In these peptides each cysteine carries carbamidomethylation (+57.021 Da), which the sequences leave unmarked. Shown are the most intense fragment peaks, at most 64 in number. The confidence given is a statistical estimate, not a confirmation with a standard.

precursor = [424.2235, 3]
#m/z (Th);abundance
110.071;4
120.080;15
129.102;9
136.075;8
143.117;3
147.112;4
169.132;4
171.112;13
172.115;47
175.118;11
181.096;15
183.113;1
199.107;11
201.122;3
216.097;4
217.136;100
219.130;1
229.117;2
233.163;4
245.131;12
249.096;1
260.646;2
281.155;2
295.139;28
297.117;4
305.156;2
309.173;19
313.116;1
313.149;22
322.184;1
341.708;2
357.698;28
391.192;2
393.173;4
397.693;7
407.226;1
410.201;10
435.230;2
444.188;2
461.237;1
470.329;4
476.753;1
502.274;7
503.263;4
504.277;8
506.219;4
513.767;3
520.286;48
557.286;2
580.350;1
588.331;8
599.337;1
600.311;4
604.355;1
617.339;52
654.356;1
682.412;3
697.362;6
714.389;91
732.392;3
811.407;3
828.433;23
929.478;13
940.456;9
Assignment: MIPTNPPPTFR (secure, 99%)
Modifications: none | Theoretical neutral mass: 1269.6540 Da | Backbone bonds with an ion: 8 of 10 | Measured neutral mass: 1269.649 Da | Residues whose order the peaks leave open: M1-I2, P8-T9
Peak labels: 120.080 (immonium F) | 171.112 (PT-CO internal) | 175.118 (y1) | 181.096 (PT-H2O internal) | 199.107 (PT internal) | 216.097 (TN internal) | 217.136 (a2) | 245.131 (b2) | 260.646 (y4²⁺) | 295.139 (PTN-H2O internal) | 305.156 (y2-NH3) | 309.173 (y5²⁺) | 313.149 (PTN internal) | 322.184 (y2) | 357.698 (y6²⁺) | 410.201 (PTNP internal) | 502.274 (y4-H2O) | 503.263 (y4-NH3) | 513.767 (y9²⁺) | 520.286 (y4) | 600.311 (y5-NH3) | 617.339 (y5) | 697.362 (y6-NH3) | 714.389 (y6) | 811.407 (y7-NH3) | 828.433 (y7) | 929.478 (y8)

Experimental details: Organism of origin: Homo sapiens. These are HCD spectra.